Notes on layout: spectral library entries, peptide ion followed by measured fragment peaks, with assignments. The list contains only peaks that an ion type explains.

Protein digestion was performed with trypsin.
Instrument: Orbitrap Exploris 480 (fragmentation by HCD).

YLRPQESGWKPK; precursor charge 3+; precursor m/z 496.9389
101.071/0.10 = immonium Q
102.055/0.65 = immonium E
129.102/0.80 = y1-18
136.076/1.00 = immonium Y
147.113/0.13 = y1
159.092/0.28 = immonium W
226.155/0.10 = y2-18
244.166/0.28 = y2
249.160/0.23 = a2
351.700/0.07 = y6^2+
491.266/0.08 = precursor-17^3+
598.316/0.08 = y10-17^2+
606.828/0.31 = y10^2+
658.369/0.12 = b5
663.372/0.43 = y11^2+
702.398/0.15 = y6
787.411/0.10 = b6
ID confidence: 99%

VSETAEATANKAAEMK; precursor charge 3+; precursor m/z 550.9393
102.055/0.24 = immonium E
104.053/0.06 = immonium M
129.103/0.13 = y1-18
130.087/0.06 = y1-17
145.097/0.07 = internal TA-28
147.113/0.15 = y1
159.113/0.44 = a2
169.097/0.11 = b2-18
173.092/0.11 = internal TA
187.108/0.35 = b2
189.087/0.10 = internal SE-28
199.072/0.05 = internal SE-18
201.087/0.09 = internal AE
213.088/0.05 = internal ET-18
217.082/0.15 = internal SE
231.098/0.04 = internal ET
272.123/0.04 = internal AEA
278.154/0.27 = y2
284.126/0.06 = internal ETA-18
298.140/0.09 = b3-18
300.120/0.06 = internal SET-18
302.136/0.07 = internal ETA
318.130/0.10 = internal SET
407.196/0.04 = y3
478.234/0.06 = y4
482.255/0.06 = y9^2+
517.770/0.15 = y10^2+
549.271/0.11 = y5
573.287/0.07 = y11-18^2+
582.290/0.18 = y11^2+
617.809/0.33 = y12^2+
659.326/0.11 = y13-18^2+
668.333/0.58 = y13^2+
677.368/0.04 = y6
723.849/0.19 = y14-18^2+
732.855/0.46 = y14^2+
767.365/0.22 = y15-18^2+
776.371/1.00 = y15^2+
791.409/0.13 = y7
862.449/0.16 = y8
963.495/0.28 = y9
1034.530/0.29 = y10
1145.557/0.04 = y11-18
1163.572/0.16 = y11
1234.619/0.08 = y12
1335.669/0.05 = y13
ID confidence: 99%